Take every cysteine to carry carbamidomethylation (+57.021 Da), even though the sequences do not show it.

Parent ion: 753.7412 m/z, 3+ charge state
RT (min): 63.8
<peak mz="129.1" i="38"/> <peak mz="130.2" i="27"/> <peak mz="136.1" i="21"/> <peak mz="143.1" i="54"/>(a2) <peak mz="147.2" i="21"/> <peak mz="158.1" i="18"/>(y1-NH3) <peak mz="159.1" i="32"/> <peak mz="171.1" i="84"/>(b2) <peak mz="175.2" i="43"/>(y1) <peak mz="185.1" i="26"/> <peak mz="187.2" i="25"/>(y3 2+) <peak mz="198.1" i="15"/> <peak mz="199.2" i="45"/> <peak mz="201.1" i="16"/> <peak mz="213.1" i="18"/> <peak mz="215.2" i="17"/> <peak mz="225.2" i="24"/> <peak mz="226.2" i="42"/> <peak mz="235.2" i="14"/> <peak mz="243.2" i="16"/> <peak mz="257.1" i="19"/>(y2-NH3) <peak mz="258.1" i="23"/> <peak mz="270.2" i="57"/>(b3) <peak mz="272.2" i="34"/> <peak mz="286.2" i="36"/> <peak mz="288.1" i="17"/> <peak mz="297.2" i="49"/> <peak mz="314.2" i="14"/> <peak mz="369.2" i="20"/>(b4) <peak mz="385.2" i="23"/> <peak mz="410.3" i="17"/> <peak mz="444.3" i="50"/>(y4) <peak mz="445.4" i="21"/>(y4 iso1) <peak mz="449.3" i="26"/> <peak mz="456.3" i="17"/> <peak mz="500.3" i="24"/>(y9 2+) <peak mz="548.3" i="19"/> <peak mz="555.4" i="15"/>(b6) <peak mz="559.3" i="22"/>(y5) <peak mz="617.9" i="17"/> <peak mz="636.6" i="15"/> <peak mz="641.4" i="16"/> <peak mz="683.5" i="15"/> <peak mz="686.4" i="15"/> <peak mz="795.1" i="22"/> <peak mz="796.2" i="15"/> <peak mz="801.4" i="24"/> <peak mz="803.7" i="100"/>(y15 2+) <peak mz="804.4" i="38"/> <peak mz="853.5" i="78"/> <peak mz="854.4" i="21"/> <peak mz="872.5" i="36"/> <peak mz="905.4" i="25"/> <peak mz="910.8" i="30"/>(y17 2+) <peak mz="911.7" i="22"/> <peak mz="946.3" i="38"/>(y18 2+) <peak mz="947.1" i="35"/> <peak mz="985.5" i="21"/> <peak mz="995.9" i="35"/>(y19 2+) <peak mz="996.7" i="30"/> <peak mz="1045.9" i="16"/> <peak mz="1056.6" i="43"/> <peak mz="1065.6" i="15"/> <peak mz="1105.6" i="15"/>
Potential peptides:
- AVVVADVPGAQPRPDLDDAVVR [secure, 99%]
Mods: none
Formula: C98H163N29O32
Theoretical neutral mass: 2258.2019 Da
Matched intensity: 36%
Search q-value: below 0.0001
Species: Mycolicibacterium smegmatis

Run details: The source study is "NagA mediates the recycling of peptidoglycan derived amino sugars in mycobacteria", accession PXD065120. Sample source (organism): Mycolicibacterium smegmatis. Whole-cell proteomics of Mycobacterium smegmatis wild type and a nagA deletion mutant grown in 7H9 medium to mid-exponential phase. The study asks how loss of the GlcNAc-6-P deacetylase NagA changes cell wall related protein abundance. Conditions of this sample: material: whole cells; medium: Middlebrook 7H9; time: mid-exponential phase (OD600 0.8); genotype: wild type. Proteolysis was carried out with trypsin. Instrument of acquisition: Orbitrap Fusion. Low-resolution MS/MS; allow 0.5 m/z on fragment masses.